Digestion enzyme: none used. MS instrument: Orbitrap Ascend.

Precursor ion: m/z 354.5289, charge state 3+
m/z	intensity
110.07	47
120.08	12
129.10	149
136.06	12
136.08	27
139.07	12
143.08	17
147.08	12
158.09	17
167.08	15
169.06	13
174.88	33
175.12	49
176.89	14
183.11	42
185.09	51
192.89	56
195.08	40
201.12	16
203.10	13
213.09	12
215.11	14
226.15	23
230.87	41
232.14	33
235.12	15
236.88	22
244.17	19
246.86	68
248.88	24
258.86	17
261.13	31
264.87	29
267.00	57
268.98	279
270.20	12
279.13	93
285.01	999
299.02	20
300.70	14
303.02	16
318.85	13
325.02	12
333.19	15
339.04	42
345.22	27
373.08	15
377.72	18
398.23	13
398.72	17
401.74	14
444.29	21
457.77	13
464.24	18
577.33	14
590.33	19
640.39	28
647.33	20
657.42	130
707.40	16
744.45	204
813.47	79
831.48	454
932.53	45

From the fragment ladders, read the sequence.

A precursor at m/z 354.5289 with charge 3+ means a neutral mass of 1060.565 Da.

y ladder from the C-terminus, baseline water + proton = 19.018:
y1 175.12: +156.10 = R
y2 232.14: +57.02 = G
y3 345.22: +113.08 = L/I
y4 444.29: +99.07 = V
y6 657.42: +213.13 = tentatively G + R, or N + V, order unknown
y7 744.45: +87.03 = S
y8 831.48: +87.03 = S
y9 932.53: +101.05 = T
The whole peptide (MH+) lies 129.04 above the last y ion, matching E

The steps fix ETSS{213.13}VLGR, where a mass stands for residues that they leave open. Any L could be I.

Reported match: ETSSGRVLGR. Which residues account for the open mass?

The gap of 213.13 is GR, calculated 213.123.
Whole peptide: calculated 1060.563 Da, measured 1060.565.

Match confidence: very high, 99%
Fragment matches: 831.48 y8; 744.45 y7; 657.42 y6; 813.47 y8-H2O; 175.12 y1; 932.53 y9; 232.14 y2; 640.39 y6-NH3; 345.22 y3; 444.29 y4; 158.09 y1-NH3; 300.70 y5^2; 215.11 y2-NH3; 203.10 a2; 457.77 y9-H2O^2; 213.09 b2-H2O